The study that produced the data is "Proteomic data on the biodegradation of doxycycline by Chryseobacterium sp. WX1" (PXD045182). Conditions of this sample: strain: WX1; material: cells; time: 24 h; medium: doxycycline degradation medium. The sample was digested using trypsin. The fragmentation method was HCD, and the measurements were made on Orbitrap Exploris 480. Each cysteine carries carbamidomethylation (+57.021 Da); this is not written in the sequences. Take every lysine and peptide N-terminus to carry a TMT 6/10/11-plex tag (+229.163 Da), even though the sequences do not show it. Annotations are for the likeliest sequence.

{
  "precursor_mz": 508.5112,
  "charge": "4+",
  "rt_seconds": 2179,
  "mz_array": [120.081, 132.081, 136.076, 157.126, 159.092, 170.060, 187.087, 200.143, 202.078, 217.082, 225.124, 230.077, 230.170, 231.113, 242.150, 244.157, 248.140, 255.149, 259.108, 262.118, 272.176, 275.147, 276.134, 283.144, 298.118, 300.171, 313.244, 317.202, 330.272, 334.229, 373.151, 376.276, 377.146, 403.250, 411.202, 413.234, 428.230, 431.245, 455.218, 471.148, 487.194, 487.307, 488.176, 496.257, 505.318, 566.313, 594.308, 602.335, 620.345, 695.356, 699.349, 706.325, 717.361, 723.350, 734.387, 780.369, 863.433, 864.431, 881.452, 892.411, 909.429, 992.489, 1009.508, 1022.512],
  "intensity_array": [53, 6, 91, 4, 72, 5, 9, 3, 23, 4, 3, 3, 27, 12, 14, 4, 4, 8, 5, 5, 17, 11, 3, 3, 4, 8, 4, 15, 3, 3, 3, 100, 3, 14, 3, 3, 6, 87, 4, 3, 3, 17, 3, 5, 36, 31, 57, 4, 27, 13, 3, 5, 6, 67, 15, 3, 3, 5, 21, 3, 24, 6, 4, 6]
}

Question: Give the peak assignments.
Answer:
120.081: Imm-F
136.076: Imm-Y
159.092: Imm-W
230.077: int ND
230.170: whole tag
242.150: int LQ
244.157: y2-H2O(2+)
248.140: int QF-CO
262.118: int FN
272.176: int WL-CO
276.134: int QF
300.171: int WL
317.202: b1
376.276: y1
377.146: int FND
403.250: a2
413.234: b2-H2O
428.230: int WLQ
431.245: b2
487.307: y2-H2O
496.257: y6-H2O(2+)
505.318: y2
566.313: a3
594.308: b3
602.335: y3-H2O
620.345: y3
695.356: a4
706.325: b4-NH3
717.361: y4-NH3
723.350: b4
734.387: y4
864.431: y5-NH3
881.452: y5
892.411: b5-NH3
909.429: b5
992.489: y6-NH3
1009.508: y6
1022.512: b6

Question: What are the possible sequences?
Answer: SNYEWLQFNDEK
Assignment confidence: almost certain

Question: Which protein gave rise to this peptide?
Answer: Small ribosomal subunit protein uS4 (rpsD, A0A411DNE1, Chryseobacterium indologenes), residues 162 to 173.

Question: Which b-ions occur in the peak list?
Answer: b1, b2, b3, b4, b5 and b6.